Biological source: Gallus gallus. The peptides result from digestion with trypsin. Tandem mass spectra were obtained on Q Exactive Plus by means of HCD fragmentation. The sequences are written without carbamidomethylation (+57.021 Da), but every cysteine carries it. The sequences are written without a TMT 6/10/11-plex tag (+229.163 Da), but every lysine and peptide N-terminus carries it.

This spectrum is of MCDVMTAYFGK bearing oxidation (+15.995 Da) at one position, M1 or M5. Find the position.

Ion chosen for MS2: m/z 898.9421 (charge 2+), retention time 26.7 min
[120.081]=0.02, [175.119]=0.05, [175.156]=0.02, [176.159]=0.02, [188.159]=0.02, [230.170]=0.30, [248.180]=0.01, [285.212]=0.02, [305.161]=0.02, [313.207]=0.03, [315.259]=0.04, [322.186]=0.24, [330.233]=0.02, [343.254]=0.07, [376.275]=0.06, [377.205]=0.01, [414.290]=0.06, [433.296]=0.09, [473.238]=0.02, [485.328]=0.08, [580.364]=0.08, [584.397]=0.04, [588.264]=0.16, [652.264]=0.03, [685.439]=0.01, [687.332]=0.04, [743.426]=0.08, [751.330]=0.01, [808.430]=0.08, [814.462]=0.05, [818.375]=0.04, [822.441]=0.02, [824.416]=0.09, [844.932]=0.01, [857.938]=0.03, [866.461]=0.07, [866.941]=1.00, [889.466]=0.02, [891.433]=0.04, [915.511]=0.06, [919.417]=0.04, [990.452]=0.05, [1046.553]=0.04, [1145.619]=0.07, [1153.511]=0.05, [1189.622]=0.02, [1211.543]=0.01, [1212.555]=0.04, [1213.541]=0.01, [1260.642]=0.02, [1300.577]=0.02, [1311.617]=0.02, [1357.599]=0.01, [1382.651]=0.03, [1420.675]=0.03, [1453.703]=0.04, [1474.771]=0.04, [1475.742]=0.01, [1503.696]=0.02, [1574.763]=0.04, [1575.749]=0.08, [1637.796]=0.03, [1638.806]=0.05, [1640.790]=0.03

The site that agrees with b3 at 652.264, y7 at 1046.553 and y8 at 1145.619 is M1 and not M5. The modification is assigned to M1: M[+15.9949]CDVMTAYFGK.

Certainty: 0.99
Fragment annotation: parent-CH4SO^2 = 866.941, intact tag = 230.170, b3-CH4SO = 588.264, y2 = 433.296, y4 = 743.426, y3 = 580.364, y8 = 1145.619, y1 = 376.275, y6 = 915.511, y5 = 814.462, b7-CH4SO = 990.452, b8-CH4SO = 1153.511, y7 = 1046.553, b5-CH4SO = 818.375, b4-CH4SO = 687.332, b6-CH4SO = 919.417, b3 = 652.264, y10 = 1420.675, imm. F = 120.081, y9 = 1260.642, b2-CH4SO = 473.238, b4 = 751.330, b1 = 377.205, b10-CH4SO = 1357.599
Probably co-isolated: LAAVTGTSEELGDFR, charge 2, m/z 897.98; its peaks: y1 = 175.119, y2 = 322.186, b2 = 414.290, b3 = 485.328, b4 = 584.397, b5 = 685.439, y11 = 1211.543